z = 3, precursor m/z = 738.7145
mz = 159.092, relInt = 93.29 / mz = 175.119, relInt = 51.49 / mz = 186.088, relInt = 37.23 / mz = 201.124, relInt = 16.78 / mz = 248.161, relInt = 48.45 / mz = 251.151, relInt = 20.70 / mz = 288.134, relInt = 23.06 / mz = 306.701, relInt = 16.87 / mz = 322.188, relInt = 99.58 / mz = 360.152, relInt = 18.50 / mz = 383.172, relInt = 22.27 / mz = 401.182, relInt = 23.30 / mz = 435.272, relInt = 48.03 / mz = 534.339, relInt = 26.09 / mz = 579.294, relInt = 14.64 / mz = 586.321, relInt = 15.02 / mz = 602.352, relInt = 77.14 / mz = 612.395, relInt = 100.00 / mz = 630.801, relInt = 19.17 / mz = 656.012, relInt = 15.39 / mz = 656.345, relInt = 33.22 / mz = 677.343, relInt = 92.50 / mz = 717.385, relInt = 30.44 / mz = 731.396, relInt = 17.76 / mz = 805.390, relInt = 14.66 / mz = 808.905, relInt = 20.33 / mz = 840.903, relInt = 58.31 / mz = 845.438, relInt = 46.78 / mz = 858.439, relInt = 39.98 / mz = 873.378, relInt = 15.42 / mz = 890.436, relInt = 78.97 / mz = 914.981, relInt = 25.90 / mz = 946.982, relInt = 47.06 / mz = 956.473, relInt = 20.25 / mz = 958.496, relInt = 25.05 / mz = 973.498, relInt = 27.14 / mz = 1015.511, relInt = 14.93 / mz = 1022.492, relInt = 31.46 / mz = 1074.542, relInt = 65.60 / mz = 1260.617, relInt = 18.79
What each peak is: 175.119 [y1] | 322.188 [b3] | 435.272 [b4] | 534.339 [b5] | 579.294 [y5] | 630.801 [y11++] | 677.343 [y18+++] | 717.385 [prec-CH4SO+++] | 805.390 [y14++] | 808.905 [y15-CH4SO++] | 840.903 [y15++] | 858.439 [y16-CH4SO++] | 890.436 [y16++] | 958.496 [y9-CH4SO] | 1015.511 [y18++] | 1022.492 [y9] | 1260.617 [y11]
Peptide matches:
1. IAHLVASYVTHSQEVSVAM[Oxidation]R, probability 99%
Chemical formula: C96H156N28O30S
Theoretical neutral mass: 2213.1263 Da
Precursor mass error: -2.1 ppm
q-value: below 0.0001
Source protein: Ankyrin repeat and LEM domain-containing protein 2 homolog (Ankle2, Q8MQX9)
Measured neutral mass: 2213.122 Da
Order taken from the database: I1-A2, S7-V9, T10-H11, S12-V15, S16-M19

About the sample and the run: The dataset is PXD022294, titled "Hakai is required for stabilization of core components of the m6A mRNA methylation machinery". The sample was prepared from Drosophila melanogaster. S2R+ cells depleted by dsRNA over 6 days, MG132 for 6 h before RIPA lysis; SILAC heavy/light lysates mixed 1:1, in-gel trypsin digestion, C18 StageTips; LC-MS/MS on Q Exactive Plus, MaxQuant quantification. Sample conditions: strain: S2R+; material: cells; genotype: control knockdown (lacZ dsRNA). The proteins underwent trypsin digestion. Spectra were recorded on Q Exactive Plus using HCD fragmentation.